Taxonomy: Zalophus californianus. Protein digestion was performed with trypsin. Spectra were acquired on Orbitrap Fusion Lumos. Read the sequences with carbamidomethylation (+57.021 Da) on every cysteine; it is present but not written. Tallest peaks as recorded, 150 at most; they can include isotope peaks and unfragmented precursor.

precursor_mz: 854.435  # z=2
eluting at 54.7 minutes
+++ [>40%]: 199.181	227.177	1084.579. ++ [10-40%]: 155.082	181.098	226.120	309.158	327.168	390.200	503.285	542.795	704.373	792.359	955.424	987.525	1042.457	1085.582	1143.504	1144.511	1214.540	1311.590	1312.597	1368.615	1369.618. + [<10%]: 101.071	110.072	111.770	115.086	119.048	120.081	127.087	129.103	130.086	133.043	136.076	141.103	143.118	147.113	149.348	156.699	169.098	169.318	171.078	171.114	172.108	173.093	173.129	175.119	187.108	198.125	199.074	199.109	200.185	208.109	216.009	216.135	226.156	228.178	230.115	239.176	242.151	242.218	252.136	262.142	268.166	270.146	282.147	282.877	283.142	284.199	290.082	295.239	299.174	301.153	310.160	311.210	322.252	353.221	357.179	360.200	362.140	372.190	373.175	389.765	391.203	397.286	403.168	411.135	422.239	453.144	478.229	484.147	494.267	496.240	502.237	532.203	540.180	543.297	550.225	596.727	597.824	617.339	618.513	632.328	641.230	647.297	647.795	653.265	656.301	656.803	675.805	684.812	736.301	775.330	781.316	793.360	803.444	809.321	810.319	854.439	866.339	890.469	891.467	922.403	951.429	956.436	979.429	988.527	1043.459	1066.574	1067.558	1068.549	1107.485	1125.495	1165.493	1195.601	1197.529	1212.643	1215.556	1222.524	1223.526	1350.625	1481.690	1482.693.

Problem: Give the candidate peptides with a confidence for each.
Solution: ILIGPATSYCEIQDK 99%

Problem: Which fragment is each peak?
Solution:
101.071,Imm-Q
127.087,internal GP-CO
129.103,y1-H2O+
130.086,y1-NH3+
133.043,Imm-C(cam)
136.076,Imm-Y
141.103,internal PA-CO
143.118,internal IG-CO
147.113,y1+
155.082,internal GP
169.098,internal PA
171.114,internal IG
173.093,internal AT
199.181,a2+
200.185,a2+ isotope
226.120,internal GPA
227.177,b2+
228.178,b2+ isotope
242.151,internal IQ
252.136,internal PAT-H2O
262.142,y2+
268.166,internal IGP
270.146,internal PAT
284.199,internal LIG
290.082,internal CE
322.252,b3-H2O+
327.168,internal GPAT
357.179,internal IQD
372.190,y3-H2O+
373.175,y3-NH3+
390.200,y3+
391.203,y3+ isotope
397.286,b4+
403.168,internal CEI
411.135,internal SYC
453.144,internal YCE
503.285,y4+
540.180,internal SYCE
632.328,y5+
647.297,y11-H2O++
647.795,y11-H2O++ isotope
656.301,y11++
656.803,y11++ isotope
675.805,y12-H2O++
684.812,y12++
775.330,y6-NH3+
792.359,y6+
793.360,y6+ isotope
854.439,precursor++
955.424,y7+
1042.457,y8+
1043.459,y8+ isotope
1125.495,y9-H2O+
1143.504,y9+
1144.511,y9+ isotope
1214.540,y10+
1311.590,y11+
1312.597,y11+ isotope
1368.615,y12+
1369.618,y12+ isotope
1481.690,y13+
1482.693,y13+ isotope

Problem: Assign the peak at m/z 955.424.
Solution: The peak at m/z 955.424 is the ion y7+, which here means the last 7 residues (YCEIQDK), charge 1+.